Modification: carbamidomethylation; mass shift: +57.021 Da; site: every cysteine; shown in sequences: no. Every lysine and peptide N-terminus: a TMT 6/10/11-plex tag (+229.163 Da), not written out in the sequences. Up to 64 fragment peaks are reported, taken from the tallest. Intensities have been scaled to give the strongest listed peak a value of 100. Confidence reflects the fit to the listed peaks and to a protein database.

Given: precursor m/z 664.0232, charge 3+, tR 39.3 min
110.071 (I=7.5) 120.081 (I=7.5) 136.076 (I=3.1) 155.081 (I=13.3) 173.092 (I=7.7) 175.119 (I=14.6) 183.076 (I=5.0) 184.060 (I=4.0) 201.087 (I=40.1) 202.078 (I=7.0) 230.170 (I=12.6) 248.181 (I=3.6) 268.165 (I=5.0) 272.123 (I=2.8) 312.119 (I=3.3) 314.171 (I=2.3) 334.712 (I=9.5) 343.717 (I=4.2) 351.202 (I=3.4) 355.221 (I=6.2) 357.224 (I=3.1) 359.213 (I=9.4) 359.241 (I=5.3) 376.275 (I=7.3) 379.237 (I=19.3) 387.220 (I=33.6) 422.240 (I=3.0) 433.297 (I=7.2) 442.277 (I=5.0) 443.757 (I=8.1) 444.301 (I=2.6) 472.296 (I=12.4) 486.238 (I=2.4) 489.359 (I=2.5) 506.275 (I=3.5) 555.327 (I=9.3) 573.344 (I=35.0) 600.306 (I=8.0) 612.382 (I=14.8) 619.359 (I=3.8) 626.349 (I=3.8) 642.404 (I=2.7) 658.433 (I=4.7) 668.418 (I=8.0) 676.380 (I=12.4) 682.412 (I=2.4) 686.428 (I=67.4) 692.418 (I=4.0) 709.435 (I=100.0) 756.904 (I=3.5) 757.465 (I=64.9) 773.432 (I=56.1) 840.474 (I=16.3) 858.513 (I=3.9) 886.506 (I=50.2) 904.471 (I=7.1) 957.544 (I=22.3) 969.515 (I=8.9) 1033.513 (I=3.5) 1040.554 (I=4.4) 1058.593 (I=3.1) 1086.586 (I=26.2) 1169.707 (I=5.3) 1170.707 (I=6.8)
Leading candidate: EITLAEAEMPGLMSIR
Confidence: low
Other contenders: EITLAEAEMPGLM(ox)AIR - very low
Observed mass: 1989.048 Da
What each peak is for the leading candidate: 155.081 PG internal, 173.092 AE-CO internal, 175.119 y1, 183.076 AE-H2O internal, 201.087 AE internal, 230.170 whole tag, 268.165 PGL internal, 272.123 AEA internal, 314.171 LAE internal, 357.224 y3-H2O, 359.213 b1, 387.220 y7++, 444.301 a2, 472.296 b2, 486.238 PGLMS internal, 506.275 y4, 573.344 b3, 619.359 y5, 658.433 a4, 668.418 b4-H2O, 676.380 y6, 686.428 b4, 757.465 b5, 773.432 y7, 858.513 a6, 886.506 b6, 904.471 y8, 957.544 b7, 1033.513 y9, 1058.593 a8, 1086.586 b8

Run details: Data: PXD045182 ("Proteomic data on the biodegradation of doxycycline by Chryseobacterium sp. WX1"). This sample is of Chryseobacterium sp. P567 origin. Sample details: strain: WX1; material: cells; time: 24 h; medium: doxycycline degradation medium. Protease: trypsin. Acquisition details: instrument Orbitrap Exploris 480, fragmentation HCD.